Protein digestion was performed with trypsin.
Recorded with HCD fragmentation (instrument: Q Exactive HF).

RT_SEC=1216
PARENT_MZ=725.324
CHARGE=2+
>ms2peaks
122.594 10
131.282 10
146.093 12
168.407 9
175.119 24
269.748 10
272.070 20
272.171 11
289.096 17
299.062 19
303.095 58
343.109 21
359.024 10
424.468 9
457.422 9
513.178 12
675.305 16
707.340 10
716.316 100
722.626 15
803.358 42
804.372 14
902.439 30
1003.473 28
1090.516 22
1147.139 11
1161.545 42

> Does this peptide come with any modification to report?
The answer is yes: carbamidomethylation on C2.

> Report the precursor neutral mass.
From (m/z − 1.00728) × 2 we get 1448.633 Da.

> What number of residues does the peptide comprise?
Peptide length = 12 residues.

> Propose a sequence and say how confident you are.
* QC[Carbamidomethyl]ASTVQQQEDR - 0.99

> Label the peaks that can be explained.
y1 +R (175.119), y5 (675.305), y6 +Q (803.358), y7 +V (902.439), y8 +T (1003.473), y9 +S (1090.516), y10 +A (1161.545), b2 +QC[Carbamidomethyl] (289.096), b2-NH3 (272.070), b3-NH3 (343.109), parent-H2O++ (716.316)

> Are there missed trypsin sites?
No.

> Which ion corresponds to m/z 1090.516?
m/z 1090.516 is identified as y9, representing the last 9 residues (STVQQQEDR), charge 1+.